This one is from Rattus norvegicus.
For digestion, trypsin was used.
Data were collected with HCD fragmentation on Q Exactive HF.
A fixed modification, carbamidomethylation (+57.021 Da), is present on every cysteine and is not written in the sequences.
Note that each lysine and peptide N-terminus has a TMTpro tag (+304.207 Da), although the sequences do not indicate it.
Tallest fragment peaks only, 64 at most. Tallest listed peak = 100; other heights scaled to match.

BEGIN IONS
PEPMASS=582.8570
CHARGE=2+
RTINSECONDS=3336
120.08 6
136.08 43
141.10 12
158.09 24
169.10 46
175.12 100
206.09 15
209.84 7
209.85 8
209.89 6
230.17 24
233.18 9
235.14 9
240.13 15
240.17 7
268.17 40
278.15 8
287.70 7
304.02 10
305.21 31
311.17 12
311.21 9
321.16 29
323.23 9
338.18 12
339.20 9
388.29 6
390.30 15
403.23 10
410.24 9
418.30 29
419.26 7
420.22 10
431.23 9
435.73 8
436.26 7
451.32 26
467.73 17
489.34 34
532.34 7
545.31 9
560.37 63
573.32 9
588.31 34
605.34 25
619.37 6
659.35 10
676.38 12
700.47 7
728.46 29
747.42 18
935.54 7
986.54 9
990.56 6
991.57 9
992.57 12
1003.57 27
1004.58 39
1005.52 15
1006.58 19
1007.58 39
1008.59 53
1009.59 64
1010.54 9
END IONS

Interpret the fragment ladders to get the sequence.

The precursor is at m/z 582.8570, its charge is 2+, and its neutral mass is 1163.699 Da.

y ladder as read from the C-terminus, with water plus a proton (19.018) as the base:
y1 175.12: +156.10 = R
y2 338.18: +163.06 = Y
y 605.34: +267.16 = residues not identified by this step
y 676.38: +71.04 = A
y 747.42: +71.04 = A
Intact peptide (MH+) less the final y ion: 417.29 = L/I with the terminal +304.21

We read the b series from the N-terminus, starting from a proton (1.007):
b1 418.30: +417.29 = L/I with the terminal +304.21
b2 489.34: +71.04 = A
b3 560.37: +71.03 = A
b5 728.46: +168.09 = a gap (could be A + P, in either order)
Beyond the last b ion, up to the whole peptide (MH+, less water): 418.24 = residues not identified by this step

The complement of y 338.18 lies 99.07 from b 728.46: V

That gives LAA[gap 168.09]VYR; these steps do not settle the rest. Mass does not tell L from I, so L stands for either.

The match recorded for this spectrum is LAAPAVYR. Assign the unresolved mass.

The gap of 168.09 is PA, calculated 168.090.
Its calculated mass is 1163.699 Da, and the precursor gives 1163.699.

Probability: 99%
Peaks accounted for: imm Y 136.08; y1-NH3 158.09; y1 175.12; internal-AAP 240.13; internal-PAV 268.17; intact tag 305.21; internal-AAPA 311.17; y2-NH3 321.16; y2 338.18; internal-APAV 339.20; a1 390.30; b1 418.30; y3-NH3 420.22; internal-PAVY 431.23; b2 489.34; b3 560.37; y5-NH3 588.31; y5 605.34; y6-NH3 659.35; y6 676.38; a5 700.47; b5 728.46; y7 747.42